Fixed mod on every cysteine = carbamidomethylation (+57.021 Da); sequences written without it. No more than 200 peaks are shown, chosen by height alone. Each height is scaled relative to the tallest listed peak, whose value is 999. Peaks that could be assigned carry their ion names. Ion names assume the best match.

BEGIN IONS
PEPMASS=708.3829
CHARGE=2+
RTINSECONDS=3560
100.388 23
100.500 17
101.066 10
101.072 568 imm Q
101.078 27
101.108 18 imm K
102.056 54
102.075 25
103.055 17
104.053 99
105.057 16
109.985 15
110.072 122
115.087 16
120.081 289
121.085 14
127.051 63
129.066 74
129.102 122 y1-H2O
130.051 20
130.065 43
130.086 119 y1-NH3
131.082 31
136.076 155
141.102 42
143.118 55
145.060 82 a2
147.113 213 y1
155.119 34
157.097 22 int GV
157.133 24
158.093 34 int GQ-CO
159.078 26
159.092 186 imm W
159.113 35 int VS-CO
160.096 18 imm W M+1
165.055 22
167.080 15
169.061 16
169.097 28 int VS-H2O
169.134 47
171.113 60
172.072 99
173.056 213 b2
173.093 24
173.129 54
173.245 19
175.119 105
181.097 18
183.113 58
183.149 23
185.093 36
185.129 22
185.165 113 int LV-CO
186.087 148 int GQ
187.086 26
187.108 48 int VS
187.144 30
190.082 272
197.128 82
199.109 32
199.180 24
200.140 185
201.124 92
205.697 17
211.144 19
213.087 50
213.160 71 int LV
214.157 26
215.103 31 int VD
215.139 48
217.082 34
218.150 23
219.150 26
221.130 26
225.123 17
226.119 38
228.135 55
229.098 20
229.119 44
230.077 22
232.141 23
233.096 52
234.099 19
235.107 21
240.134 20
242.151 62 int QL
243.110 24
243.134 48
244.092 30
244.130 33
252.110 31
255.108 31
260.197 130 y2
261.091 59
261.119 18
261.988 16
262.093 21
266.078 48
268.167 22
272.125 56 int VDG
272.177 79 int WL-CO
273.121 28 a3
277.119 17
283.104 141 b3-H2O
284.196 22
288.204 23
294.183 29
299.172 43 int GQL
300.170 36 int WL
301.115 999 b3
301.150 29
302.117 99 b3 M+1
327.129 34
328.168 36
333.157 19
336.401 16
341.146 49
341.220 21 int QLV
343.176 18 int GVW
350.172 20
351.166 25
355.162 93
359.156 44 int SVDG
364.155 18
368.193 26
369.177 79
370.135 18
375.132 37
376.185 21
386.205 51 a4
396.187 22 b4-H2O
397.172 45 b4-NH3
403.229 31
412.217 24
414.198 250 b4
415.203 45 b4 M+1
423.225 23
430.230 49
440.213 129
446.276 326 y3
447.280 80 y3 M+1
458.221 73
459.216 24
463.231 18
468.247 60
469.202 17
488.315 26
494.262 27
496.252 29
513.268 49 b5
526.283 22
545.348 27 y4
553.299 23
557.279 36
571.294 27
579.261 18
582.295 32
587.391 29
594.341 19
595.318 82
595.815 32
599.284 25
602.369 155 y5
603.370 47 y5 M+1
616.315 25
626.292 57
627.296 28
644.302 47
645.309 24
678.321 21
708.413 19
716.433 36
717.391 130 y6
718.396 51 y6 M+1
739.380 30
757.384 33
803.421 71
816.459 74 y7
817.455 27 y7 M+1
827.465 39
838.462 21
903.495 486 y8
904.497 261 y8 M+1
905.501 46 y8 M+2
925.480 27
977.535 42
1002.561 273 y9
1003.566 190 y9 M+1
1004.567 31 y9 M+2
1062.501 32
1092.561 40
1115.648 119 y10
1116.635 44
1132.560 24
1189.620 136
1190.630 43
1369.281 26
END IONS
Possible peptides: {"DGQLVSVDGVWLK": "99%"}
Mods: none | Error: +4.0 ppm | Neutral mass: 1414.751 Da | Stretches of unproven order: D1-G2

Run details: The sample was digested using trypsin. Note that fragmentation was by HCD.